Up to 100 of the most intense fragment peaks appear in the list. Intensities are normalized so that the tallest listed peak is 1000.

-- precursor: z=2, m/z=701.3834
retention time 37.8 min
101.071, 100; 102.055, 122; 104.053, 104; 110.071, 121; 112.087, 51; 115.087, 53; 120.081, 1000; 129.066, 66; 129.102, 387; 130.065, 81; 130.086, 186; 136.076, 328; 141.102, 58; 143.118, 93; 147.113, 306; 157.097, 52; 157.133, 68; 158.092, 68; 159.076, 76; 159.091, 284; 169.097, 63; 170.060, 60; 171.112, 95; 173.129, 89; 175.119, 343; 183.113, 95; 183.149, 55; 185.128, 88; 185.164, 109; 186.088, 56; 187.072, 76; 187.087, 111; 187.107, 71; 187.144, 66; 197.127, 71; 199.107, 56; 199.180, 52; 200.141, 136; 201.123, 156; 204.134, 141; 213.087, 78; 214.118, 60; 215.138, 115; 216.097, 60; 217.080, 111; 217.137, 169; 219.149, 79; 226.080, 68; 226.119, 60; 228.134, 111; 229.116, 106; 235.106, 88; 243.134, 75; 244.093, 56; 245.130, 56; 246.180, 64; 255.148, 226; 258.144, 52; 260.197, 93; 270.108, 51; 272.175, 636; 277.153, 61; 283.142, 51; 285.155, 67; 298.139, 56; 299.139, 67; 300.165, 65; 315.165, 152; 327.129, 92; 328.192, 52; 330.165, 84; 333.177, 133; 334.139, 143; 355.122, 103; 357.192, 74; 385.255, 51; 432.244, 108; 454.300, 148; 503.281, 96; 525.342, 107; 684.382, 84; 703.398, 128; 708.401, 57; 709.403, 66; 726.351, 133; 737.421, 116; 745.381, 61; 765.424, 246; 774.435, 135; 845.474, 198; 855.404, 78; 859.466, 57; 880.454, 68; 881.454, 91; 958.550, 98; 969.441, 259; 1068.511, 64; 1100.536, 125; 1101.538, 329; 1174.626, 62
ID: AGVSELAASLAVEGK, probability 0.99
Formula: C60H104N16O22 | Precursor error: +0.8 ppm | Explained intensity: 22% | Protein match: Protochlorophyllide reductase (PCOR1329_LOCUS56614, A0ABN9VFX6) | Protein positions: 221-235 | Measured neutral mass: 1400.752 Da
Fragment assignments:
101.071 a2
102.055 Imm-E
129.066 b2
129.102 y1-H2O
130.086 y1-NH3
147.113 y1
187.107 y2-NH3
200.141 a3
204.134 y2
228.134 b3
315.165 b4
333.177 y3
432.244 y4
503.281 y5
703.398 y7
774.435 y8
845.474 y9
958.550 y10
1174.626 y12

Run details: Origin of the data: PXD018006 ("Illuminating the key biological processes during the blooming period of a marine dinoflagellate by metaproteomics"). The specimen is from Prorocentrum donghaiense. The sample: material: cells (field phytoplankton); setting: coastal sea, dinoflagellate bloom area; extract: tryptic peptides, high-pH reversed-phase fraction. Peptides were produced with trypsin as the protease. The fragmentation method was HCD, and the measurements were made on Q Exactive HF.